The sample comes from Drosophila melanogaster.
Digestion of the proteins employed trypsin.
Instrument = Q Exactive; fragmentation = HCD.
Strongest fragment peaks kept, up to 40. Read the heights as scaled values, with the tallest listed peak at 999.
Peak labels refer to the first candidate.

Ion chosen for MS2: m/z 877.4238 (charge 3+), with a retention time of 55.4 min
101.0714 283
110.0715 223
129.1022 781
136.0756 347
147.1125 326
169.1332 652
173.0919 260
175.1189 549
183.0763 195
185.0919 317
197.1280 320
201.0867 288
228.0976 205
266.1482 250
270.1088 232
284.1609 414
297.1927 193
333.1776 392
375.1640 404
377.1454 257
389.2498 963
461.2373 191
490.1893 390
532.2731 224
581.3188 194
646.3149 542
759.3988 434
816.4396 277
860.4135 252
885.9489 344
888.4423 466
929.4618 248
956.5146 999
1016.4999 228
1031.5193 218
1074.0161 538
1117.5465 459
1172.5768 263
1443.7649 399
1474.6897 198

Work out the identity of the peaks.
147.11 -> y1; 333.18 -> y3; 461.24 -> y4; 532.27 -> y5; 646.31 -> y6; 759.40 -> y7; 888.44 -> y8; 1016.50 -> y9; 1117.55 -> y10; 1474.69 -> y13; 885.95 -> y16^2+; 929.46 -> y17^2+; 1074.02 -> y20^2+; 201.09 -> b2; 129.10 -> y1-H2O; 183.08 -> b2-H2O; 270.11 -> b3-H2O; 173.09 -> a2; 266.15 -> internal SPV-H2O; 284.16 -> internal SPV; 297.19 -> internal PAK; 377.15 -> internal SMAS; 101.07 -> Imm-Q

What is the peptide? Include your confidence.
EASPVSMASPAKDELTQEINAQGEK
Reliability: 0.99
Close rivals: none in contention

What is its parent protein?
Bifunctional glutamate/proline--tRNA ligase (GluProRS, P28668), residues 1108 to 1132; it is shared, with other genes numbering 1.

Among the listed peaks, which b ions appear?
b2.

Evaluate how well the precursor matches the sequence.
The calculated m/z is 877.4253, so the error is -1.7 ppm.

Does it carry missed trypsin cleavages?
1, located after K12.